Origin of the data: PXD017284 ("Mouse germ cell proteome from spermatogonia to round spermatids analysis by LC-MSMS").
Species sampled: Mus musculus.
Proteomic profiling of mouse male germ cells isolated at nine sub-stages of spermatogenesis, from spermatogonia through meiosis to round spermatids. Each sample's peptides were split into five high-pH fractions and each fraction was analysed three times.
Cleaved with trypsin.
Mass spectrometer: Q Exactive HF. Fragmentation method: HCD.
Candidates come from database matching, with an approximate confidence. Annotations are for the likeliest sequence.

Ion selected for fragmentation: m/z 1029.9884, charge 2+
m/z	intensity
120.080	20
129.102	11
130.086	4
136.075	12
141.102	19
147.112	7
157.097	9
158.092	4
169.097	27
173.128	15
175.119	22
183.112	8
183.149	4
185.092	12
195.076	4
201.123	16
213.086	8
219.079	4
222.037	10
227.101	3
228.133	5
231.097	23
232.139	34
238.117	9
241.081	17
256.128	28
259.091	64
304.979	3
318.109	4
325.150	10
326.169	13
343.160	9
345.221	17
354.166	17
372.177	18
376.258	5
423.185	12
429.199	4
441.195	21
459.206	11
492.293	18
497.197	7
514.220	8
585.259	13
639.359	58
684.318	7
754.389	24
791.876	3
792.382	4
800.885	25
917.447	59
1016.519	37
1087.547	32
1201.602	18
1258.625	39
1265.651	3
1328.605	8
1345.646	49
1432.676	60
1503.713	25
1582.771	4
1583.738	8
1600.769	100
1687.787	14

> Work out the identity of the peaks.
175.12 y1 | 232.14 y2 | 345.22 y3 | 492.29 y4 | 639.36 y5 | 754.39 y6 | 917.45 y7 | 1016.52 y8 | 1087.55 y9 | 1201.60 y10 | 1258.63 y11 | 1345.65 y12 | 1432.68 y13 | 1503.71 y14 | 1600.77 y15 | 800.89 y15++ | 1687.79 y16 | 259.09 b2 | 372.18 b3 | 459.21 b4 | 158.09 y1-NH3 | 1328.61 y12-NH3 | 1582.77 y15-H2O | 1583.74 y15-NH3 | 791.88 y15-H2O++ | 792.38 y15-NH3++ | 241.08 b2-H2O | 354.17 b3-H2O | 441.20 b4-H2O | 231.10 a2 | 141.10 internal PA-CO | 157.10 internal SP-CO | 169.10 internal PA | 173.13 internal LS-CO | 183.11 internal LS-H2O | 185.09 internal SP | 201.12 internal LS | 238.12 internal SPA-H2O | 256.13 internal SPA | 343.16 internal SPAS | 514.22 internal PASSGN | 120.08 imm. F | 136.08 imm. Y

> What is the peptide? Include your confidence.
EELSPASSGNAVYDFFIGR
Est. probability: 99%

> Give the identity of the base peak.
Peak at m/z 1600.769, assigned y15: the last 15 residues (PASSGNAVYDFFIGR), charge 1+.

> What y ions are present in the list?
y1, y2, y3, y4, y5, y6, y7, y8, y9, y10, y11, y12, y13, y14, y15 and y16.

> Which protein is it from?
Delta(14)-sterol reductase LBR (Lbr, Q3U9G9), residues 365 to 383.